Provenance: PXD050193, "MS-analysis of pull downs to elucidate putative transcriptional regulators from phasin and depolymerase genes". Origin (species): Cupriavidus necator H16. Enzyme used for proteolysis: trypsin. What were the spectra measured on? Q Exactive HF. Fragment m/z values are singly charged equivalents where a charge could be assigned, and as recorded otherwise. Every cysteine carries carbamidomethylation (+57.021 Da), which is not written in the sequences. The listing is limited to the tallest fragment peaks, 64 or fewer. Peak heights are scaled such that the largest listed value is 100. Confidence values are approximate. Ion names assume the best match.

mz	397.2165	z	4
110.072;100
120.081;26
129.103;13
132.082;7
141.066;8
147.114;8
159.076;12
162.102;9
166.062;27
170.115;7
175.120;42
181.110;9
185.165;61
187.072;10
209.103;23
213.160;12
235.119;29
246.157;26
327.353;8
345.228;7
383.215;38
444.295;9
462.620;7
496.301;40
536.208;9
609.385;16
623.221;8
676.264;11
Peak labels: 175.12 (y1), 246.16 (y2), 383.22 (y3), 496.30 (y4), 609.39 (y5), 213.16 (b2), 185.17 (a2), 141.07 (int(AS-H2O)), 159.08 (int(AS)), 181.11 (int(HA-CO)), 187.07 (int(AD)), 209.10 (int(HA)), 235.12 (int(PH)), 536.21 (int(PHADD)), 110.07 (imm H)
Peptide call: VLPHADDASALLHAR
Confidence: 90%
Modifications: none
Calculated mass: 1584.8372 Da
Mass error: -0.2 ppm
Matched intensity: 75%
Backbone bonds with an ion: 6 of 14
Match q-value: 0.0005
Protein match: Ribosome maturation factor RimM (rimM, Q0KD80)
Protein's organism: Cupriavidus necator